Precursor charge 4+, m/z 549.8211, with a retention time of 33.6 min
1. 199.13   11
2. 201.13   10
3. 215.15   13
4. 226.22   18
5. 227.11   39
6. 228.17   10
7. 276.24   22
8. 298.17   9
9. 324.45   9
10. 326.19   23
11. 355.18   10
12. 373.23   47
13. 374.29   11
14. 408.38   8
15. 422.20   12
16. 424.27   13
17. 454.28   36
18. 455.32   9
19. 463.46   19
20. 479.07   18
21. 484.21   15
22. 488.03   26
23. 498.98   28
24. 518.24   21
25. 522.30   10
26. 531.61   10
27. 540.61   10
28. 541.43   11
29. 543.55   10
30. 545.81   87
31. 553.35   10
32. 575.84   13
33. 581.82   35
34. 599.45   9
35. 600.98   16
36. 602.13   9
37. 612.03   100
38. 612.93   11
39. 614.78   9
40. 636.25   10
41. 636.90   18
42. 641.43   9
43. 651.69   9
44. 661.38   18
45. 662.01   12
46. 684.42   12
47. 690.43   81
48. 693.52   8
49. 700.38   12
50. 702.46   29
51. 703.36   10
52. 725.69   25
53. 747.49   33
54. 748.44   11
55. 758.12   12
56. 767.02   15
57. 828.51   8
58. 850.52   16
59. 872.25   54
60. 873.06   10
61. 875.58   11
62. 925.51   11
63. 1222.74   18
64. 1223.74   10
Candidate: KPEVPPVKVPEAPKEVVPEK
Conf.: 99%
Alternatives: none
Modifications: none | Elemental formula: C102H170N24O29 | Calculated mass: 2195.2566 Da | Bond coverage: 12 of 19 | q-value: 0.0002 | Protein match: Isoform 12 of Titin (TTN, Q8WZ42-12) | Species: Homo sapiens | Observed mass: 2195.255 Da | Order taken from the database: E3-V4, P5-V7, P10-E11, E15-V17, E19-K20
Fragment matches: 612.03 (y11++) | 690.43 (y19+++) | 872.25 (y16++) | 373.23 (y3+) | 454.28 (b4+) | 581.82 (y16+++) | 747.49 (b7+) | 498.98 (y9++) | 488.03 (b9++) | 725.69 (y13++) | 276.24 (y2+) | 463.46 (y8++) | 661.38 (y12++) | 226.22 (b2+) | 1222.74 (y11+) | 600.98 (b11++) | 700.38 (y6+) | 925.51 (y8+) | 748.44 (b7+ isotope) | 875.58 (b8+) | 355.18 (b3+ or y3-H2O+) | 553.35 (y5-H2O+) | 1223.74 (y11+ isotope) | 828.51 (y7+)

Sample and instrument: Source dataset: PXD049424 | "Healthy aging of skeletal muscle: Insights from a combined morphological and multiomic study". Derived from Homo sapiens. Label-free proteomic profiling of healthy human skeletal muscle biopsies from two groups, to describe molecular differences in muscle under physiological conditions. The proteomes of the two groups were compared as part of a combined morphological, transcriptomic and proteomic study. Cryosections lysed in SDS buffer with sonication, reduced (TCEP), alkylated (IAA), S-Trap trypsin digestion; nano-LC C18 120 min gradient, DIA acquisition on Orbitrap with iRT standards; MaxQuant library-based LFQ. Conditions of this sample: material: skeletal muscle biopsy; clinical group: healthy (no neuromuscular disorder); extract: whole tissue protein lysate, tryptic digest. Digest: trypsin. Which instrument and fragmentation? Orbitrap Fusion Lumos and HCD. Low-resolution MS/MS; allow 0.5 m/z on fragment masses.